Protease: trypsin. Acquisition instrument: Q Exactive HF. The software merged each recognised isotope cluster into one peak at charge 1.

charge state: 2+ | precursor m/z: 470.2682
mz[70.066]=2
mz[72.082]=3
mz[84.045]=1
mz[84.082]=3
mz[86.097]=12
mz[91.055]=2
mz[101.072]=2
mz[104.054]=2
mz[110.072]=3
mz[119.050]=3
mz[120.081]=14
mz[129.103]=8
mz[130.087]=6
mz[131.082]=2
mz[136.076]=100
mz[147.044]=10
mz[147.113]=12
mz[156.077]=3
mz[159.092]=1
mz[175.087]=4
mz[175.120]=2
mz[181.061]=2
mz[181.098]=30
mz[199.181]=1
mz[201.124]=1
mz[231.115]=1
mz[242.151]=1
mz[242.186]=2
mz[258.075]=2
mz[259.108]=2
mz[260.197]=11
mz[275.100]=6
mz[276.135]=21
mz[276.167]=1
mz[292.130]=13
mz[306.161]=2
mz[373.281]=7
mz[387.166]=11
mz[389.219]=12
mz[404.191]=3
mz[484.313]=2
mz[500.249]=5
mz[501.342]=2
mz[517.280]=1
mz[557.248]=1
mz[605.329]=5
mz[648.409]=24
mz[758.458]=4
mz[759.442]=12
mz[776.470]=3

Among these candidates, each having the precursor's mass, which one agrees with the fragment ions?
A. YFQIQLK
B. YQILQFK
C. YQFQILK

Answer: C
The number of matched b and y ions is 4 for A, 4 for B and 7 for C.

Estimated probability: 99%
Peaks accounted for: 147.11 = y(1), 260.20 = y(2), 373.28 = y(3), 501.34 = y(4), 648.41 = y(5), 776.47 = y(6), 292.13 = b(2), 129.10 = y(1)-H2O, 130.09 = y(1)-NH3, 242.19 = y(2)-H2O, 484.31 = y(4)-NH3, 759.44 = y(6)-NH3, 275.10 = b(2)-NH3, 242.15 = int. QI, 276.14 = int. QF, 389.22 = int. FQI, 404.19 = int. QFQ, 517.28 = int. QFQI, 84.05 = immonium Q-NH3, 84.08 = immonium K-NH3, 86.10 = immonium L/I, 101.07 = immonium Q, 120.08 = immonium F, 136.08 = immonium Y